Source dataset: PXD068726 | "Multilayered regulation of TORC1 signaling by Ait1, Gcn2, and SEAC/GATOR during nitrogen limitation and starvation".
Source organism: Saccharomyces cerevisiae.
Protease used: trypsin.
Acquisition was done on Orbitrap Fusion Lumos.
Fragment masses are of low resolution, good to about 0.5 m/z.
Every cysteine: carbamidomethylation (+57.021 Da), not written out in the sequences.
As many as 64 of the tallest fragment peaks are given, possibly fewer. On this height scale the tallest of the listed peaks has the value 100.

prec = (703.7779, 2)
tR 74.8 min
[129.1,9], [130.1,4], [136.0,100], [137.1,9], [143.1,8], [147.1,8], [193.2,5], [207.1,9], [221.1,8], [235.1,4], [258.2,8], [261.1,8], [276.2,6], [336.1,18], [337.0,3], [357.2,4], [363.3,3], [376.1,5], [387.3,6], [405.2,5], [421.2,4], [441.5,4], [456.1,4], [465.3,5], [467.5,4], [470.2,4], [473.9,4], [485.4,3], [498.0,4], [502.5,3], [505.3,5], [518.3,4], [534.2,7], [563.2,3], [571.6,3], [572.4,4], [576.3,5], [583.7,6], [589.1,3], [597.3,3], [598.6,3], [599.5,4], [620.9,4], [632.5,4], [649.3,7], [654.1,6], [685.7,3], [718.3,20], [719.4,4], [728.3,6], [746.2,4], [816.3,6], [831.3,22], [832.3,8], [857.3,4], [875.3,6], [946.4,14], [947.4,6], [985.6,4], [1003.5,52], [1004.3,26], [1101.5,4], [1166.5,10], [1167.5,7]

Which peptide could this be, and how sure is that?
AAYGDIS[+79.9663]DEEEK
Estimated probability: 99%

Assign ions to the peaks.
[(136.0, "immonium Y"), (1003.5, "y(9)-H3PO4"), (1004.3, "y(9)-H3PO4 isotope"), (831.3, "y(7)-H3PO4"), (718.3, "y(6)-H3PO4"), (946.4, "y(8)-H3PO4"), (1166.5, "y(10)-H3PO4"), (129.1, "y(1)-H2O"), (143.1, "b(2)"), (147.1, "y(1)"), (258.2, "y(2)-H2O"), (832.3, "y(7)-H3PO4 isotope"), (649.3, "y(5)"), (534.2, "y(4)"), (1167.5, "y(10)-H3PO4 isotope"), (387.3, "y(3)-H2O"), (947.4, "y(8)-H3PO4 isotope"), (276.2, "y(2)"), (816.3, "y(6)"), (405.2, "y(3)"), (465.3, "y(7)++"), (1101.5, "y(9)"), (719.4, "y(6)-H3PO4 isotope"), (563.2, "a(6)"), (363.3, "b(4)")]

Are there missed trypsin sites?
Zero missed sites.